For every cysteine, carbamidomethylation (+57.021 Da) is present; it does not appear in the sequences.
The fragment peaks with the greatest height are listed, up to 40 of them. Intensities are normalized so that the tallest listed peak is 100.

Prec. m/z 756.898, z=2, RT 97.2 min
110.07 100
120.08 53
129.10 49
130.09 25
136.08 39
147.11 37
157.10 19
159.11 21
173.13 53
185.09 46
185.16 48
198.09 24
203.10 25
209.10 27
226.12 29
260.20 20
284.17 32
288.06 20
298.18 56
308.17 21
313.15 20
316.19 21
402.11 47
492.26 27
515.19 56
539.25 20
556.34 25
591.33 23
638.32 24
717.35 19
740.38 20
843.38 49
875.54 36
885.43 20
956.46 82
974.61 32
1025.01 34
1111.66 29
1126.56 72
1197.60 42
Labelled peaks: y1 at 147.11, y2 at 284.17, y7 at 843.38, y8 at 956.46, y10 at 1126.56, y11 at 1197.60, b2 at 203.10, b3 at 316.19, y1-H2O at 129.10, y1-NH3 at 130.09, b2-H2O at 185.09, b3-H2O at 298.18, Imm-H at 110.07
Best hit: TTLAGIICANVDHK
Confidence: 0.99
Other contenders: nothing close
Modifications: only the fixed ones; Chemical formula: C64H109N19O21S; Calculated mass: 1511.7766 Da; From protein: Uncharacterized protein (5564679, A0A1S4F7G0); Taxon: Aedes aegypti; Measured neutral mass: 1511.781 Da; Order taken from the database: G5-I6, C8-D12

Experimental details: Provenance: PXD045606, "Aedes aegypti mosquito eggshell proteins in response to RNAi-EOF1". The sample originates from Aedes aegypti aegypti. Recorded for this sample: material: eggshell from mature ovarian follicles; extract: 6 M guanidine hydrochloride extraction, gel band; time: 4 days after blood meal. Cleaved with trypsin. The instrument was Q Exactive Plus.